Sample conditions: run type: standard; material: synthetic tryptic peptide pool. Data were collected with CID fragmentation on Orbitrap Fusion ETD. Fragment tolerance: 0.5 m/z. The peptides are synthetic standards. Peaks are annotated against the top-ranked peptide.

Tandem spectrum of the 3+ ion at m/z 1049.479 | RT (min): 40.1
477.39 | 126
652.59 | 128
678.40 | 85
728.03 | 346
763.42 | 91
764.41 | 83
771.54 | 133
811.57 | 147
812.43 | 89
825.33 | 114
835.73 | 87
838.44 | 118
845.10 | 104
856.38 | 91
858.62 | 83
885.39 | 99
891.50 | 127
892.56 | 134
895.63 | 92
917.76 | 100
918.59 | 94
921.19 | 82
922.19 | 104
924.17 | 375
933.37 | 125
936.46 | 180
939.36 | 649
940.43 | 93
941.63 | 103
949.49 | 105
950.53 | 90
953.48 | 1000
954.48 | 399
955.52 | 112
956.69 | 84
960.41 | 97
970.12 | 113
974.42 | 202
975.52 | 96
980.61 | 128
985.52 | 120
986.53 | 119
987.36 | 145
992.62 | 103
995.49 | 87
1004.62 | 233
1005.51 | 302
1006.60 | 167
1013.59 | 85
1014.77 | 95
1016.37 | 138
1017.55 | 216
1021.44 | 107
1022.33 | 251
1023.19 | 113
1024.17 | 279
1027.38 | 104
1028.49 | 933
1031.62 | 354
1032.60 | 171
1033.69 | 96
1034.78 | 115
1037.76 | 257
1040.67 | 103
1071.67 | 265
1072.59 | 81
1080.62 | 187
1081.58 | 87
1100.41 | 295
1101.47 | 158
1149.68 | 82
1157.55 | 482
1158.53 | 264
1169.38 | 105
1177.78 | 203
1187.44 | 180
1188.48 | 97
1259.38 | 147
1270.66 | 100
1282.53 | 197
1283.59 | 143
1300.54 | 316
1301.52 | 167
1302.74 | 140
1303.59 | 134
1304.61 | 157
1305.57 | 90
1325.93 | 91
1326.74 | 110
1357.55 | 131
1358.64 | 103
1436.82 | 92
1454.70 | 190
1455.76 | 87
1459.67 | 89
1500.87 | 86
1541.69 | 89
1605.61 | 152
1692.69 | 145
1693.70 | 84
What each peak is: 856.38 -> y7 | 953.48 -> y8 | 477.39 -> y8 2+ | 1157.55 -> y10 | 1270.66 -> y11 | 1454.70 -> y13 | 728.03 -> y13 2+ | 1541.69 -> y14 | 771.54 -> y14 2+ | 845.10 -> y15 2+ | 924.17 -> y17 2+ | 980.61 -> y18 2+ | 1080.62 -> y20 2+ | 1177.78 -> y22 2+ | 987.36 -> b10 | 1187.44 -> b12 | 1300.54 -> b13 | 1605.61 -> b16 | 1692.69 -> b17 | 995.49 -> b20 2+ | 1436.82 -> b28 2+ | 1500.87 -> b29 2+ | 1282.53 -> b13-H2O | 895.63 -> y16 2+ or b18 2+ | 939.36 -> b19 2+ or y27 3+ | 1024.17 -> y19 2+ or b21 2+ | 1100.41 -> b11 or y9 | 1357.55 -> b14 or y12 | 954.48 -> y8 isotope | 1158.53 -> y10 isotope | 1188.48 -> b12 isotope | 1283.59 -> b13-H2O isotope | 1301.52 -> b13 isotope | 1455.76 -> y13 isotope | 1693.70 -> b17 isotope
Candidates, best first:
  C[Pyro-carbamidomethyl]TSPGGSYGHLSIGTM[Oxidation]SPSLGFPAQMNHQK | 65%
Neutral mass: 3145.415 Da